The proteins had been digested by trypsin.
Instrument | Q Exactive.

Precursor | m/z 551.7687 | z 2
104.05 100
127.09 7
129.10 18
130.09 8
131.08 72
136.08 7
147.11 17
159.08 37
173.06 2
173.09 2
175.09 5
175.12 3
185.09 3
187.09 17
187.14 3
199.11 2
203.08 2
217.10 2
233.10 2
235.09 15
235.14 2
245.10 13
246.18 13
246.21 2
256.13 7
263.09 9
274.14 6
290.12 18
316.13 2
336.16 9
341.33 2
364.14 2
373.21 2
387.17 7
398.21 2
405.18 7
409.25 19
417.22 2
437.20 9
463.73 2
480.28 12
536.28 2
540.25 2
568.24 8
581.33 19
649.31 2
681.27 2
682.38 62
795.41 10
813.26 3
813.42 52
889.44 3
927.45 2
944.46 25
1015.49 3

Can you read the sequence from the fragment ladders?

The precursor is at m/z 551.7687, its charge is 2+, and its neutral mass is 1101.523 Da.

Here is the y series, read from the C-terminus and starting from water plus a proton (19.018):
y1 147.11: +128.09 = K
y2 246.18: +99.07 = V
y4 480.28: +234.10 = tentatively A + Y, or F + S, or H + P, order unknown
y5 581.33: +101.05 = T
y6 682.38: +101.05 = T
y7 813.42: +131.04 = M
y8 944.46: +131.04 = M
y9 1015.49: +71.03 = A
MH+ exceeds the last y ion by 87.04, corresponding to S

From the N-terminus, the b series, with one proton (1.007) as its origin:
b2 159.08: +158.07 = tentatively A + S, or G + T, order unknown
b3 290.12: +131.04 = M

From these steps alone: SAMMTT[gap 234.10]VK.

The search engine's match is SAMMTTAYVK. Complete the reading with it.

234.10: AY, 234.100 by calculation
Total: 1101.520 Da calculated, 1101.523 Da from the precursor.

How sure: 99%
Annotated peaks: 147.11 y1, 246.18 y2, 480.28 y4, 581.33 y5, 682.38 y6, 813.42 y7, 944.46 y8, 1015.49 y9, 159.08 b2, 290.12 b3, 129.10 y1-H2O, 130.09 y1-NH3, 795.41 y7-H2O, 398.21 y7-H2O^2, 463.73 y8-H2O^2, 131.08 a2, 173.09 TA internal, 175.09 AM-CO internal, 203.08 AM internal, 233.10 MT internal, 235.09 MM-CO internal, 256.13 TTA-H2O internal, 263.09 MM internal, 274.14 TTA internal, 336.16 TAY internal, 364.14 MMT internal, 405.18 MTTA internal, 437.20 TTAY internal, 104.05 imm. M, 136.08 imm. Y